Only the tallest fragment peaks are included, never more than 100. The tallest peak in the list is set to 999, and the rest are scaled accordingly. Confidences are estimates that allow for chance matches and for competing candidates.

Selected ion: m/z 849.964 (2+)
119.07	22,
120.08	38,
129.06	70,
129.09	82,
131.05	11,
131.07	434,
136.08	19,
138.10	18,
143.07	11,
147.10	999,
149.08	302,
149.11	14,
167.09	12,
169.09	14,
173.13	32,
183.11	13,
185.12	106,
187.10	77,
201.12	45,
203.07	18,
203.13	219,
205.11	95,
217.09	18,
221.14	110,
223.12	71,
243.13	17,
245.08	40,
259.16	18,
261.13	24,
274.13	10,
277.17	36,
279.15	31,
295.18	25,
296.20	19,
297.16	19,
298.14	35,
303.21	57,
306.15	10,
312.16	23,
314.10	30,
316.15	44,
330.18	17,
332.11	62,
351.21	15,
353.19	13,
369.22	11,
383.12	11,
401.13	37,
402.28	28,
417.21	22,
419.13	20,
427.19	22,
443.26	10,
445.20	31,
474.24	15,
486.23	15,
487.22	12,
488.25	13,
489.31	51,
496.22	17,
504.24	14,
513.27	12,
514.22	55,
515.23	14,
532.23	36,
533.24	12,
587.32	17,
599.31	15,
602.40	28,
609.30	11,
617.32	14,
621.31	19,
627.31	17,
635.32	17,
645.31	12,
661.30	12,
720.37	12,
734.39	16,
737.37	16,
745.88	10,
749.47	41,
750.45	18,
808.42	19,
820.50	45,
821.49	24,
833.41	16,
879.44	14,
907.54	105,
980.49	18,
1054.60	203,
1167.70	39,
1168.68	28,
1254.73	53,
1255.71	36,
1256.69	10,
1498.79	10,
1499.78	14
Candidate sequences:
  LSDESIFSAFLSVVGK (prob. 0.99)
Modifications: none
Share of listed intensity explained: 25%
Cleavages seen: 12 of 15
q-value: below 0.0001
Taxon: Homo sapiens
Residues whose order the peaks leave open: L1-S2, V14-K16
Matched peaks: immonium F = 120.08, a2 = 173.13, b2-H2O = 183.11, b2 = 201.12, b3-H2O = 298.14, y3 = 303.21, int(FSA) = 306.15, int(SDE-H2O) = 314.10, b3 = 316.15, int(SDE) = 332.11, y4 = 402.28, a4 = 417.21, b4-H2O = 427.19, b4 = 445.20, y5 = 489.31, b5-H2O = 514.22, b5 = 532.23, y6 = 602.40, a6 = 617.32, b6-H2O = 627.31, b6 = 645.31, y7 = 749.47, y8 = 820.50, y9 = 907.54, y10 = 1054.60, y11 = 1167.70, y12 = 1254.73, y14 = 1498.79, y14 isotope = 1499.78

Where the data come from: The sample comes from Homo sapiens. Experimental condition: strain: HK-2; material: cells. Protease for the digest: trypsin. Acquisition: HCD on Q Exactive.